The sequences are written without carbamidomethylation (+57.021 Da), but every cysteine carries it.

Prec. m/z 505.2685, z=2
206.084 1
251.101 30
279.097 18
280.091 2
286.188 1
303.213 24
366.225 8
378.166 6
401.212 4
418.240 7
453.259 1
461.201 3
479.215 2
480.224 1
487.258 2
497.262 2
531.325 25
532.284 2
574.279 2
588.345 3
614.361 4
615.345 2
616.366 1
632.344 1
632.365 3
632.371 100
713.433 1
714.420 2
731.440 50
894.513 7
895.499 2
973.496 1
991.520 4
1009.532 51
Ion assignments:
y2 +KR 303.21
y3 +D 418.24
y4 +L 531.33
y5 +T 632.37
y6 +V 731.44
y6 2+ 366.23
y7 +Y 894.51
b2 +DY 279.10
b3 +V 378.17
b4 +T 479.22
y2-NH3 286.19
y3-NH3 401.21
y5-H2O 614.36
y5-NH3 615.35
y6-H2O 713.43
y6-NH3 714.42
b4-H2O 461.20
a2 251.10
p 1009.53
Top candidate: DYVTLDKR
Reliability: 0.99
Molecular formula: C44H72N12O15 | Precursor mass error: -1.5 ppm | Explained intensity: 92% | Bonds covered: 6 of 7 | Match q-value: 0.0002 | Protein: Citrate synthase (CCNA_01983, A0A0H3C985) | Protein's organism: Caulobacter vibrioides | Order not fixed by the main ion series: K7-R8

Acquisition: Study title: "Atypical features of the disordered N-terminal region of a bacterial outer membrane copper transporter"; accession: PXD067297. The sample analysed here came from Caulobacter vibrioides NA1000. Recorded for this sample: strain: NA1000; medium: PYE. Digested with trypsin. Acquisition was done on timsTOF Pro.